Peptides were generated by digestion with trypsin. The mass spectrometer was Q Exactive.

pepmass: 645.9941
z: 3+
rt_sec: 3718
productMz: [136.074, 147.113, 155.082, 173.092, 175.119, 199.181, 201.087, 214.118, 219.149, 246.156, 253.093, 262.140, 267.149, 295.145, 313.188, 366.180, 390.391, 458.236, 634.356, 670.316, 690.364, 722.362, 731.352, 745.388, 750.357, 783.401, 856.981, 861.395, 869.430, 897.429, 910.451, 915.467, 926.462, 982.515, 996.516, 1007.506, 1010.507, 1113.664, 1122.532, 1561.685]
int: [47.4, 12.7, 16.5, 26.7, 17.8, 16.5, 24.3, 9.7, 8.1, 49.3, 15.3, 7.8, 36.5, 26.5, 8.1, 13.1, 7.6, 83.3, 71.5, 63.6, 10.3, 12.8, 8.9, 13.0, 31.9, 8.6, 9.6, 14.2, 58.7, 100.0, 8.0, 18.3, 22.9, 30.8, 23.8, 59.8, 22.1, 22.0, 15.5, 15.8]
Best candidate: FDRPAYFIYEPGSVFK (fairly high)
Precursor error: +2.0 ppm; Share of listed intensity explained: 40%; Backbone bonds with an ion: 5 of 15; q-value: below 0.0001; Order not fixed by the main ion series: F1-Y6, Y9-E10, P11-F15
Peak identities: 136.074 = Imm-Y, 147.113 = y1, 634.356 = y6, 722.362 = a6, 745.388 = y7-H2O, 750.357 = b6, 869.430 = a7, 897.429 = b7, 926.462 = y8, 982.515 = a8, 1010.507 = b8
Probably co-isolated: FFVNLPDPDAR (2+), giving 175.119 = y1, 246.156 = y2, 295.145 = b2, 458.236 = y4, 670.316 = y6, 783.401 = y7, 996.516 = y9